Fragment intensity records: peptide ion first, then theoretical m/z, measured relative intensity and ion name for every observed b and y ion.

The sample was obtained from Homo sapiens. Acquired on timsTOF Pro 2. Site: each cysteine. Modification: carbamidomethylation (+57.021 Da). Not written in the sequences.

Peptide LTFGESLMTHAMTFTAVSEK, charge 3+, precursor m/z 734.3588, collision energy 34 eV
1322.641: 133 y12
1221.593: 105 y11
1084.534: 100 y10
1044.492: 511 y19²⁺
1013.497: 400 y9
993.969: 244 y18²⁺
920.434: 999 y17²⁺
891.924: 294 y16²⁺
882.457: 166 y8
827.402: 394 y15²⁺
784.368: 278 b14²⁺
783.886: 389 y14²⁺
781.409: 294 y7
727.344: 516 y13²⁺
661.824: 549 y12²⁺
660.310: 300 b12²⁺
635.304: 355 b6
634.341: 294 y6
611.300: 566 y11²⁺
533.293: 228 y5
462.256: 200 y4
419.229: 361 b4
391.208: 394 y7²⁺
363.187: 400 y3
215.139: 516 b2

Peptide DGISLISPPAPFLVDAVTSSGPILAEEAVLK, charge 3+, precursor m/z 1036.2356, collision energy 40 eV
1211.167: 999 y24²⁺
1195.636: 390 b12
1082.646: 749 y10
688.388: 203 y6
686.372: 468 b7

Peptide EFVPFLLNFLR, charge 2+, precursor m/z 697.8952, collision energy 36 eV
1118.672: 272 y9
1019.604: 826 y8
922.551: 363 y7
775.482: 427 y6
733.392: 690 b6
662.398: 754 y5
549.314: 490 y4
277.118: 999 b2

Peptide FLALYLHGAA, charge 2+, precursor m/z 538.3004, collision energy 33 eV
815.441: 522 y8
744.404: 293 y7
631.320: 445 y6
608.344: 344 b5
468.257: 426 y5
355.172: 999 y4
261.160: 713 b2

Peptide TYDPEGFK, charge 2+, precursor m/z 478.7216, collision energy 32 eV
855.388: 165 y7
692.325: 248 y6
577.298: 999 y5
480.245: 241 y4
380.145: 388 b3
351.203: 230 y3
294.181: 320 y2

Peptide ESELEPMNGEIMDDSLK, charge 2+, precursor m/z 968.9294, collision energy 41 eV
1591.734: 467 y14
1478.650: 252 y13
1349.608: 439 y12
1252.555: 476 y11
1121.514: 355 y10
1007.471: 420 y9
930.387: 551 b8
821.407: 215 y7
816.344: 318 b7
708.323: 177 y6
588.251: 607 b5
459.209: 999 b4
346.124: 327 b3

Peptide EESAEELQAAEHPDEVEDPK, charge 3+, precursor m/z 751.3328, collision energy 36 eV
1336.602: 348 y12
1265.564: 181 y11
1194.527: 261 y10
1187.506: 203 b11
1065.485: 319 y9
997.453: 319 y18²⁺
987.427: 442 b9
953.937: 405 y17²⁺
928.426: 398 y8
918.418: 652 y16²⁺
853.897: 297 y15²⁺
831.373: 463 y7
789.376: 739 y14²⁺
788.331: 319 b7
732.834: 543 y13²⁺
716.346: 514 y6
668.804: 630 y12²⁺
633.286: 775 y11²⁺
597.767: 565 y10²⁺
587.304: 384 y5
546.204: 999 b5
464.717: 449 y8²⁺
417.162: 731 b4
359.193: 695 y3
259.092: 970 b2
244.166: 782 y2

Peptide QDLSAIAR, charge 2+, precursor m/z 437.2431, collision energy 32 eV
745.420: 331 y7
630.393: 445 y6
517.309: 999 y5
430.277: 254 y4
359.240: 740 y3
246.156: 295 y2
244.093: 445 b2